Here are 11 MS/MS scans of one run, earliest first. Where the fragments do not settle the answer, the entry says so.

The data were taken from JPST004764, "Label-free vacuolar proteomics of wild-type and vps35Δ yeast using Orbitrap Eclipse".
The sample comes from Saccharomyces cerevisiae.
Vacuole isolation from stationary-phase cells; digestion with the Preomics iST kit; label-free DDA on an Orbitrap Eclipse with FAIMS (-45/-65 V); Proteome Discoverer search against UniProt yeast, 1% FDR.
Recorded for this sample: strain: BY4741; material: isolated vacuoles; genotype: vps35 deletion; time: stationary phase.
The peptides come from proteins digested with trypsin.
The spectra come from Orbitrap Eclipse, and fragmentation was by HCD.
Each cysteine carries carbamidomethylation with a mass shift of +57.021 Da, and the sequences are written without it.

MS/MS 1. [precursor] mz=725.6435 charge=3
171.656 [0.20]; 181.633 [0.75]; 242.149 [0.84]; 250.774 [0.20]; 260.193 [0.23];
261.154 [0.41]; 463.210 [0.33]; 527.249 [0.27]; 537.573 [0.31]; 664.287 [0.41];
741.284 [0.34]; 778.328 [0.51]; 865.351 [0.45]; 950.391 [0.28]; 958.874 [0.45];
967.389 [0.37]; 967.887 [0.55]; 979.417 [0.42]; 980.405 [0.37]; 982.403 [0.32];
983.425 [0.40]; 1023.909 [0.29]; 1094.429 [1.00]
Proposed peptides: {"LQEESHSNGVDNSNSNSDNK": "probable, 90%"}
Assigned peaks:
- 242.149: b2
- 261.154: y2
- 463.210: y4
- 664.287: y6
- 778.328: y7
- 958.874: y18-NH3²⁺
- 967.389: y18²⁺
- 967.887: y18²⁺ 13C
- 1094.429: y10

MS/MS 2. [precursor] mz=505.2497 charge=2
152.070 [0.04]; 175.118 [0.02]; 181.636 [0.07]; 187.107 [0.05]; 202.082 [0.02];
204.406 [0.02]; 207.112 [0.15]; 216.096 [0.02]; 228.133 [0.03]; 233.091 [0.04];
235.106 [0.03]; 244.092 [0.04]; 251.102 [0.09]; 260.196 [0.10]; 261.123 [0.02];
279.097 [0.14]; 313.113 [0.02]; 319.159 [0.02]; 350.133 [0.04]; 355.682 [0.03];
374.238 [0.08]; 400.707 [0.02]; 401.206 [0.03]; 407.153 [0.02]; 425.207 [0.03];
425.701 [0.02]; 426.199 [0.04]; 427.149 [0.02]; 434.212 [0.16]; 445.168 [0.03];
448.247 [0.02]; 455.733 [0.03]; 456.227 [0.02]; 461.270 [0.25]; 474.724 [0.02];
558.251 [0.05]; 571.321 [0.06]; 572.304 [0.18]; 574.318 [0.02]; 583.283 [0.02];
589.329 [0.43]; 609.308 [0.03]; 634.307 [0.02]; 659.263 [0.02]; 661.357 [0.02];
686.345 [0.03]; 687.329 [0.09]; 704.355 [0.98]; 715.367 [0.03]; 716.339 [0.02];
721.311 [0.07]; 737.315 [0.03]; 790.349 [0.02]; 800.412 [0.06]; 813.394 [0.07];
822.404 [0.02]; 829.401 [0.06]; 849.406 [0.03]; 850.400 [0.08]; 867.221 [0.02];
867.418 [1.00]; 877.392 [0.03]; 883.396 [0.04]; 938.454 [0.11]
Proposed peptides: {"AAYDQSNLK": "confident, 99%"}
Assigned peaks:
- 202.082: internal SN
- 207.112: internal AY-CO
- 216.096: internal QS
- 228.133: internal NL
- 235.106: internal AY
- 244.092: internal DQ
- 251.102: internal YD-CO
- 260.196: y2
- 279.097: internal YD
- 350.133: internal AYD
- 374.238: y3
- 407.153: internal YDQ
- 425.207: y7-H2O²⁺
- 425.701: y7-NH3²⁺
- 434.212: y7²⁺
- 445.168: internal DQSN
- 461.270: y4
- 571.321: y5-H2O
- 572.304: y5-NH3
- 589.329: y5
- 686.345: y6-H2O
- 687.329: y6-NH3
- 704.355: y6
- 849.406: y7-H2O
- 867.418: y7
- 938.454: y8

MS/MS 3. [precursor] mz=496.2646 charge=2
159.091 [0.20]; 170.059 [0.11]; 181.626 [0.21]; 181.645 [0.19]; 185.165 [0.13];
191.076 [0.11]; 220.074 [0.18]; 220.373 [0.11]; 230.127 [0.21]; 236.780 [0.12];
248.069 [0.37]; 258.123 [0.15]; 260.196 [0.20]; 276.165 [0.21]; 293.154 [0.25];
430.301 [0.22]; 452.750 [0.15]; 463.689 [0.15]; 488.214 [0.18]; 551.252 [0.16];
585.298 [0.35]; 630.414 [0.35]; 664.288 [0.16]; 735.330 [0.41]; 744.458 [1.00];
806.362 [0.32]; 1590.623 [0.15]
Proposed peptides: {"SCNSIAVLK": "confident, 99%"}
Assigned peaks:
- 220.074: a2
- 248.069: b2
- 260.196: y2
- 430.301: y4
- 452.750: y8²⁺
- 630.414: y6
- 744.458: y7

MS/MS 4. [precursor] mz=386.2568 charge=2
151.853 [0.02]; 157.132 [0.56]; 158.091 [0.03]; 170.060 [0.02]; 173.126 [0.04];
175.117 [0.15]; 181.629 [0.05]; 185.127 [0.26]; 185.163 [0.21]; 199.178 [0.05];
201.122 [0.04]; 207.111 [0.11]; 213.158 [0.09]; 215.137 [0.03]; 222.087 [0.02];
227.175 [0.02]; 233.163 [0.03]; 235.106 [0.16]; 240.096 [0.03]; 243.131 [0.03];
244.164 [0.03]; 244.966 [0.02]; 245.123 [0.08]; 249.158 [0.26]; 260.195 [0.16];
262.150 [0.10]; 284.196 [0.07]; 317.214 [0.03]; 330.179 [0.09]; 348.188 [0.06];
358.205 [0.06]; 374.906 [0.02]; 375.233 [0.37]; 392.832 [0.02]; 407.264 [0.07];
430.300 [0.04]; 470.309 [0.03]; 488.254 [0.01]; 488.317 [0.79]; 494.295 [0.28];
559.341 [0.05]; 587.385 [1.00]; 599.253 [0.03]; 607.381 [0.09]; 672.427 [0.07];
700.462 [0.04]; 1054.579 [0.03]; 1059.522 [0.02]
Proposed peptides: {"ALVLLSR": "confident, 99%"}
Assigned peaks:
- 157.132: a2
- 158.091: y1-NH3
- 173.126: internal LS-CO
- 175.117: y1
- 185.127: b2
- 185.163: internal LV-CO
- 199.178: internal LL-CO
- 201.122: internal LS
- 213.158: internal LV
- 227.175: internal LL
- 245.123: y2-NH3
- 262.150: y2
- 284.196: b3
- 358.205: y3-NH3
- 375.233: y3
- 470.309: y4-H2O
- 488.317: y4
- 587.385: y5
- 700.462: y6

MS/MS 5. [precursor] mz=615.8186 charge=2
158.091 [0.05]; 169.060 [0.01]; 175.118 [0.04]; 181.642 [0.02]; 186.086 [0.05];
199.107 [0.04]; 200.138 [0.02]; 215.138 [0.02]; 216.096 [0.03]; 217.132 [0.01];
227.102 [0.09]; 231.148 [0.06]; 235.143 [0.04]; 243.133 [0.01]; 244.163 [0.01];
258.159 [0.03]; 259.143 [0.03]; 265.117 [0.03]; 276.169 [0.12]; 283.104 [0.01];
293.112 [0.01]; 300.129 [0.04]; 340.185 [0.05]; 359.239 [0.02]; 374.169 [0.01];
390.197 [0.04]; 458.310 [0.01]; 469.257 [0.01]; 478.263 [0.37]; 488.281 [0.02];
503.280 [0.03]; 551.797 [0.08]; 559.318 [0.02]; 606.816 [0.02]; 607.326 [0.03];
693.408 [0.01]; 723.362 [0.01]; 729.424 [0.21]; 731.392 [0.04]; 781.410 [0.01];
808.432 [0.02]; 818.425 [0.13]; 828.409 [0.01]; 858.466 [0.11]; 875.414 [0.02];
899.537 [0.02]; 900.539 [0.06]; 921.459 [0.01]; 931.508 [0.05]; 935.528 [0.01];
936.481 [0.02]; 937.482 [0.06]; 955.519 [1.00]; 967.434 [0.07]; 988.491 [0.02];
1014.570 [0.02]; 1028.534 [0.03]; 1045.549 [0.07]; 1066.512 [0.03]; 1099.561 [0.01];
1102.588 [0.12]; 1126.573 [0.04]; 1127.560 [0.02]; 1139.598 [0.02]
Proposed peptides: {"NANLSDIINEK": "confident, 99%"}
Assigned peaks:
- 158.091: a2
- 169.060: b2-NH3
- 186.086: b2
- 283.104: b3-NH3
- 300.129: b3
- 390.197: y3
- 503.280: y4
- 606.816: precursor-H2O²⁺
- 731.392: y6
- 818.425: y7
- 931.508: y8
- 1045.549: y9
- 1066.512: b10-H2O
- 1099.561: y10-NH3

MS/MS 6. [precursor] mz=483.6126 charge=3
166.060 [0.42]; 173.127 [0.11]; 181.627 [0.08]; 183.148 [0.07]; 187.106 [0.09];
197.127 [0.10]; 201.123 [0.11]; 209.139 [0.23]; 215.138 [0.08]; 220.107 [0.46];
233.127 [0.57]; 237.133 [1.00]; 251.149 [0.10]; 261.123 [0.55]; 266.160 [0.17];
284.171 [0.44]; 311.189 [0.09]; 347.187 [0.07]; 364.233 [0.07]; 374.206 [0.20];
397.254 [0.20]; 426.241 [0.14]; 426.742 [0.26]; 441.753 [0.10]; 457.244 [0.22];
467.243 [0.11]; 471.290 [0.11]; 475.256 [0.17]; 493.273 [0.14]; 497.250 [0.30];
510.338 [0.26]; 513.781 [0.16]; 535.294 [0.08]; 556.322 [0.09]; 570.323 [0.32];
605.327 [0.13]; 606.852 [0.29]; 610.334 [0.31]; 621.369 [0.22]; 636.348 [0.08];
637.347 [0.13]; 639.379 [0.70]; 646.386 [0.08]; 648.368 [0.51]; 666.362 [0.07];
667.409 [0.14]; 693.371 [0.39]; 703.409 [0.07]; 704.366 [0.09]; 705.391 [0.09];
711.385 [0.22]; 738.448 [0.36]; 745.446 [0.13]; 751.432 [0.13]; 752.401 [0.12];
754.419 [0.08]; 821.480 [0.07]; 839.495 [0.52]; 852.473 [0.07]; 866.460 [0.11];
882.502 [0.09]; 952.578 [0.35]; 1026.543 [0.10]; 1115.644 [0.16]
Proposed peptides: {"VHPYITVELLHK": "confident, 99%"}
Assigned peaks:
- 173.127: internal TV-CO
- 197.127: internal IT-H2O
- 201.123: internal TV
- 209.139: a2
- 215.138: internal IT
- 233.127: internal PY-CO
- 237.133: b2
- 251.149: internal LH
- 261.123: internal PY
- 266.160: y2-H2O
- 284.171: y2
- 311.189: y5-H2O²⁺
- 347.187: b6-H2O²⁺
- 364.233: internal LLH
- 374.206: internal PYI
- 397.254: y3
- 475.256: internal PYIT
- 493.273: internal ELLH
- 497.250: b4
- 510.338: y4
- 606.852: y10²⁺
- 610.334: b5
- 621.369: y5-H2O
- 639.379: y5
- 693.371: b6-H2O
- 711.385: b6
- 738.448: y6
- 821.480: y7-H2O
- 839.495: y7
- 952.578: y8
- 1115.644: y9

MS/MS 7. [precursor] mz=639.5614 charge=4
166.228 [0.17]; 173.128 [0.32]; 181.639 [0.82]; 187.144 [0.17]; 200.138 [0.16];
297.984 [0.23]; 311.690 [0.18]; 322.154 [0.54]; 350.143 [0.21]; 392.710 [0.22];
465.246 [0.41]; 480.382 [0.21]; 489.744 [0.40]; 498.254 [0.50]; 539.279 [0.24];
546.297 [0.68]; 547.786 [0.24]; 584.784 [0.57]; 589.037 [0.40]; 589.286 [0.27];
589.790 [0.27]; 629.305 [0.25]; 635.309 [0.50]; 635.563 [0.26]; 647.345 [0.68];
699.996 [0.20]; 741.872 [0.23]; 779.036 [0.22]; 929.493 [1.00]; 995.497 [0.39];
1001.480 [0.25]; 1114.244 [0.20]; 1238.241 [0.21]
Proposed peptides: {"TTHTLYDEISHYVPNHTGNSIR": "probable, 90%"}
Assigned peaks:
- 489.744: y9-NH3²⁺
- 498.254: y9²⁺
- 539.279: y10-NH3²⁺
- 546.297: y5
- 547.786: y10²⁺
- 589.037: y20⁴⁺
- 589.286: y20⁴⁺ 13C
- 635.309: precursor-NH3⁴⁺
- 635.563: precursor-NH3⁴⁺ 13C
- 647.345: y6
- 995.497: y9
- 1001.480: y17²⁺

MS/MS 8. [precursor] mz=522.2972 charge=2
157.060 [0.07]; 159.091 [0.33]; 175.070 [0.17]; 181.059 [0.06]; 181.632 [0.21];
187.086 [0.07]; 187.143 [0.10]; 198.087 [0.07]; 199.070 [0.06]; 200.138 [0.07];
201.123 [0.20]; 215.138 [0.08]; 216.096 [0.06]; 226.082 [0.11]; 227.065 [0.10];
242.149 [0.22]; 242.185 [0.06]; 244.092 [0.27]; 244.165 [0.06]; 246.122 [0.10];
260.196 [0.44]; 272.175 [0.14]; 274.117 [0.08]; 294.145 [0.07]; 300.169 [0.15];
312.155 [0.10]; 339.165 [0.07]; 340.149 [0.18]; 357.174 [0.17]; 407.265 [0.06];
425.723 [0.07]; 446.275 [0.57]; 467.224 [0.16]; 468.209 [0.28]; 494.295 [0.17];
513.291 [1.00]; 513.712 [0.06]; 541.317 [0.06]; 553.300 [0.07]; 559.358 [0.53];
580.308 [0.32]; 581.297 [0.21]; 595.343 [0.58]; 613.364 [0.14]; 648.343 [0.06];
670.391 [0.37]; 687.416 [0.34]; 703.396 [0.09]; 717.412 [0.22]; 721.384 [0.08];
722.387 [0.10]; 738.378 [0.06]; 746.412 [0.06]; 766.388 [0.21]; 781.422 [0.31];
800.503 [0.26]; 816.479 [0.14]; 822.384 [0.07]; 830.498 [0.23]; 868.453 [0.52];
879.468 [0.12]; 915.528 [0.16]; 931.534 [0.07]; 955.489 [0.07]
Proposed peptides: {"QDLQIWIK": "confident, 99%"}
Assigned peaks:
- 159.091: Imm-W
- 216.096: a2
- 226.082: b2-H2O
- 227.065: b2-NH3
- 242.149: internal LQ
- 242.185: y2-H2O
- 244.092: b2
- 260.196: y2
- 272.175: internal IW-CO
- 300.169: internal IW
- 339.165: b3-H2O
- 340.149: b3-NH3
- 357.174: b3
- 446.275: y3
- 467.224: b4-H2O
- 468.209: b4-NH3
- 513.291: precursor-H2O²⁺
- 559.358: y4
- 580.308: b5-H2O
- 670.391: y5-NH3
- 687.416: y5
- 766.388: b6-H2O
- 800.503: y6
- 879.468: b7-H2O
- 915.528: y7

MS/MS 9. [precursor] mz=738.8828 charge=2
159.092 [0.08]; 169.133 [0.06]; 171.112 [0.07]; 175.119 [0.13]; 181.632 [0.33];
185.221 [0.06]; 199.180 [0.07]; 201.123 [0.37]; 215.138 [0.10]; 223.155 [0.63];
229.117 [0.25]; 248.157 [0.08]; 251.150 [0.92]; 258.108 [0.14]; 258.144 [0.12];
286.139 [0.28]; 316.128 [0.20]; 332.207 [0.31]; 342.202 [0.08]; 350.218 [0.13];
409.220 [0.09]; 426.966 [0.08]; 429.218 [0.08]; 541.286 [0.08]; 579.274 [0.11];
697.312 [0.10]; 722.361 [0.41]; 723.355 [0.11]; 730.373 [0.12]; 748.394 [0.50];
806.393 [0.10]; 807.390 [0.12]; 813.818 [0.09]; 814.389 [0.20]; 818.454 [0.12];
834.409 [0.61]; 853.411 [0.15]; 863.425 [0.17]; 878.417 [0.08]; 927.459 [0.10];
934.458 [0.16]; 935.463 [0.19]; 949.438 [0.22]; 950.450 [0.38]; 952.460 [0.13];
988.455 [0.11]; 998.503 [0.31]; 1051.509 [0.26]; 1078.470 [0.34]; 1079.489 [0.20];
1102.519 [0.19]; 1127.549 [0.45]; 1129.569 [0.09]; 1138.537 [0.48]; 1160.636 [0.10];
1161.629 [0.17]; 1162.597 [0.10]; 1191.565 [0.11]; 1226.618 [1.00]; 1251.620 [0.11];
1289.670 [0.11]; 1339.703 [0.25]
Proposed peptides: {"HLVEYLPYWTR": "confident, 99%"}
Assigned peaks:
- 159.092: Imm-W
- 175.119: y1
- 223.155: a2
- 251.150: b2
- 332.207: b3-H2O
- 342.202: internal LVE
- 350.218: b3
- 409.220: y6-H2O²⁺
- 722.361: y5
- 730.373: precursor-NH3²⁺
- 998.503: y7
- 1127.549: y8
- 1226.618: y9
- 1339.703: y10
Probable second peptide in the scan: WELLQQVDTSTR/2 at m/z 738.37, with b2 316.128, y5 579.274, y7 806.393, y8 934.458, y11 1289.670

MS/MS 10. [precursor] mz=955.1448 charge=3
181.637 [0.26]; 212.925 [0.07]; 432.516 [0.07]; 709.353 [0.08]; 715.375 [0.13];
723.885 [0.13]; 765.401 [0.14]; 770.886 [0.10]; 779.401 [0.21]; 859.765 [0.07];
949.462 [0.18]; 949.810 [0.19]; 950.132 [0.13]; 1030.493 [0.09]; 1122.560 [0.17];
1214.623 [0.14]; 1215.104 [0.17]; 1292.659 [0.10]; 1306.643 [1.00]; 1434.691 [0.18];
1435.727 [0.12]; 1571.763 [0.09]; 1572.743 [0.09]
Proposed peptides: {"LANHGQAILCTIHQPSAILMQEFDR": "possible, 60%"}
Assigned peaks:
- 709.353: y12-NH3²⁺
- 715.375: b13²⁺
- 770.886: b14-NH3²⁺
- 779.401: b14²⁺
- 949.462: precursor-NH3³⁺
- 1122.560: y9
- 1214.623: y21²⁺
- 1292.659: b12
- 1306.643: y11
- 1434.691: y12
- 1571.763: y13

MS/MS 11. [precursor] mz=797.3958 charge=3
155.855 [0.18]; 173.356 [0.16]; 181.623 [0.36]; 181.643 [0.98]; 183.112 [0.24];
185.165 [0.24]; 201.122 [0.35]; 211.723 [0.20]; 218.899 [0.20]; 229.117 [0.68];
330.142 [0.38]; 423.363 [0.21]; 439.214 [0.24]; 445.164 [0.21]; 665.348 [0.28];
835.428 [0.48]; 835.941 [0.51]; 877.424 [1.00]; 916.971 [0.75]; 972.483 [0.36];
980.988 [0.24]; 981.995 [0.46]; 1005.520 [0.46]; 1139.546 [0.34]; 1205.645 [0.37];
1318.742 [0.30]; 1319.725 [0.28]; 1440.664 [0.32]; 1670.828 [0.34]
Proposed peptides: {"LDSNQYSTYLSIKPDELFEK": "probable, 90%"}
Assigned peaks:
- 201.122: a2
- 229.117: b2
- 330.142: internal SNQ
- 439.214: y7²⁺
- 445.164: internal DSNQ
- 665.348: y5
- 835.428: y14²⁺
- 877.424: y7
- 916.971: y15²⁺
- 972.483: y16-NH3²⁺
- 980.988: y16²⁺
- 1005.520: y8
- 1205.645: y10
- 1318.742: y11